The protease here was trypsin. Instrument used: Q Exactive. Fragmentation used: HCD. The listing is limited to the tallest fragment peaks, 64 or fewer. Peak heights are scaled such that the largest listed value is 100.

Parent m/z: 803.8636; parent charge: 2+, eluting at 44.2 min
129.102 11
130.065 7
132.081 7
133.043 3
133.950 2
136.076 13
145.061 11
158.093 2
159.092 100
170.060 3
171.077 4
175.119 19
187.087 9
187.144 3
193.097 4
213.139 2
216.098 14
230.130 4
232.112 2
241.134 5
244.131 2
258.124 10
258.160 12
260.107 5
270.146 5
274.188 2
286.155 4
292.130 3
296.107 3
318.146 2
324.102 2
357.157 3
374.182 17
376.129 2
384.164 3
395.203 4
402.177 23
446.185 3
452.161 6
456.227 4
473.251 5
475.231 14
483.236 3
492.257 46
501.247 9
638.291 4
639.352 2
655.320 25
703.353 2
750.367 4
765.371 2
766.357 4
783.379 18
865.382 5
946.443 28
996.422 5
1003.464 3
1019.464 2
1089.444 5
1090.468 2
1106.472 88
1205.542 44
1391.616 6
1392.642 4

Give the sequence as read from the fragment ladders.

Since the precursor at m/z 803.8636 has charge 2+, its neutral mass is 1605.713 Da.

y series, read from the C-terminus, beginning at water plus a proton (19.018):
y1 175.119: +156.101 = R
y3 395.203: +220.084 = maybe G + Y; order not shown
y4 492.257: +97.054 = P
y5 655.320: +163.063 = Y
y6 783.379: +128.059 = Q
y7 946.443: +163.064 = Y
y8 1106.472: +160.029 = C(+57.02)
y9 1205.542: +99.070 = V
y10 1391.616: +186.074 = W
MH+ minus the last y ion: 215.10 = maybe N + T, or Q + S; order not shown

b ions in order from the N-terminus, measured from a proton (1.007):
b2 145.061: +144.054 = maybe G + S; order not shown
b3 216.098: +71.037 = A
b4 402.177: +186.079 = W
b5 501.247: +99.070 = V

These singly charged ions give only part of the sequence: (144.054 Da)AWVC[Carbamidomethyl]YQYP(220.084 Da)R.

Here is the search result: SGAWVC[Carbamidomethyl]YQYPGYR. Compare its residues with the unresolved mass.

SG weighs 144.053, for the gap of 144.054.
GY weighs 220.085, for the gap of 220.084.
Peptide mass: 1605.703 Da (calculated).

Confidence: very high, 99%
Peak assignments: [(133.043, "immonium C(cam)"), (136.076, "immonium Y"), (145.061, "b2+"), (158.093, "y1-NH3+"), (159.092, "immonium W"), (175.119, "y1+"), (216.098, "b3+"), (230.130, "int(AW-CO)"), (232.112, "int(VC[Carbamidomethyl]-CO)"), (258.124, "int(AW)"), (258.160, "int(WV-CO)"), (260.107, "int(VC[Carbamidomethyl])"), (286.155, "int(WV)"), (292.130, "int(YQ)"), (296.107, "int(C[Carbamidomethyl]Y-CO)"), (318.146, "int(YPG)"), (324.102, "int(C[Carbamidomethyl]Y)"), (374.182, "a4+"), (384.164, "b4-H2O+"), (395.203, "y3+"), (402.177, "b4+"), (446.185, "int(WVC[Carbamidomethyl])"), (452.161, "int(C[Carbamidomethyl]YQ)"), (473.251, "a5+"), (475.231, "y4-NH3+"), (483.236, "b5-H2O+"), (492.257, "y4+"), (501.247, "b5+"), (638.291, "y5-NH3+"), (655.320, "y5+"), (766.357, "y6-NH3+"), (783.379, "y6+"), (946.443, "y7+"), (1089.444, "y8-NH3+"), (1106.472, "y8+"), (1205.542, "y9+"), (1391.616, "y10+")]